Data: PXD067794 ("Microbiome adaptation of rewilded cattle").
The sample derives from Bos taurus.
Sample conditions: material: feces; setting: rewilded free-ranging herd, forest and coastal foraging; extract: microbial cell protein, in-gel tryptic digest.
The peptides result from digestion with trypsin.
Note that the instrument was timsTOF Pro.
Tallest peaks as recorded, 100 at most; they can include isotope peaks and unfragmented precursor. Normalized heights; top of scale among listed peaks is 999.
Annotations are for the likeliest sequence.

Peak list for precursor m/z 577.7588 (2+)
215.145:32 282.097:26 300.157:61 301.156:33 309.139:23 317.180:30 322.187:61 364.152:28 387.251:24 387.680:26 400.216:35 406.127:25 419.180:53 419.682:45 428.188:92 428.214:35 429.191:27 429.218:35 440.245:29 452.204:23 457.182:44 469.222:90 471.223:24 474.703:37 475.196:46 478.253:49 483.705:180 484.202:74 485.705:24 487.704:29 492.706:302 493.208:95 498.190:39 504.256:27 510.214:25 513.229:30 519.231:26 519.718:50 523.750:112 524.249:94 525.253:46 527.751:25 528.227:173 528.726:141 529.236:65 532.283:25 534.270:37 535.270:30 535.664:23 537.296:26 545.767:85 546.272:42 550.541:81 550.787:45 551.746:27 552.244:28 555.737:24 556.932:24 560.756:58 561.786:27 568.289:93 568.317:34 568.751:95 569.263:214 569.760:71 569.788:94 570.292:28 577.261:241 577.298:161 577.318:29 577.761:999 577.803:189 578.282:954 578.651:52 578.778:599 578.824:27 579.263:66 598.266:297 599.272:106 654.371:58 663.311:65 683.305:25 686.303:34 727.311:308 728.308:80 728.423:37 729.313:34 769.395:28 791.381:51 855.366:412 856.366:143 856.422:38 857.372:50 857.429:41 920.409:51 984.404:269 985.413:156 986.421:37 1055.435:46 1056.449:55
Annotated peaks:
| m/z | ion |
|---|---|
| 300.157 | b_3 |
| 322.187 | y_2 |
| 364.152 | y_5²⁺ |
| 400.216 | a_4 |
| 406.127 | internal-EEM[Oxidation] |
| 419.180 | y_6-H2O²⁺ |
| 419.682 | y_6-H2O²⁺ M+1 |
| 428.188 | y_6²⁺ |
| 428.214 | b_4 |
| 452.204 | y_3-NH3 |
| 469.222 | y_3 |
| 483.705 | y_7-H2O²⁺ |
| 484.202 | y_7-H2O²⁺ M+1 |
| 492.706 | y_7²⁺ |
| 493.208 | y_7²⁺ M+1 |
| 519.231 | y_8-H2O²⁺ |
| 519.718 | y_8-NH3²⁺ |
| 528.227 | y_8²⁺ |
| 528.726 | y_8²⁺ M+1 |
| 534.270 | y_4-CH4SO |
| 568.751 | precursor-H2O²⁺ |
| 577.761 | precursor²⁺ |
| 598.266 | y_4 |
| 599.272 | y_4 M+1 |
| 663.311 | y_5-CH4SO |
| 686.303 | b_6 |
| 727.311 | y_5 |
| 728.308 | y_5 M+1 |
| 729.313 | y_5 M+2 |
| 855.366 | y_6 |
| 856.366 | y_6 M+1 |
| 857.372 | y_6 M+2 |
| 920.409 | y_7-CH4SO |
| 984.404 | y_7 |
| 985.413 | y_7 M+1 |
| 986.421 | y_7 M+2 |
| 1055.435 | y_8 |
Best hit: VAEQEEM[Oxidation]FR
Confidence: 99%
Calculated mass: 1153.5074 Da
Mass error: -3.7 ppm
Explained intensity: 50%
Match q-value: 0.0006
Organism: Bos taurus
Precursor neutral mass: 1153.503 Da
Cleavage: one end was not made by the enzyme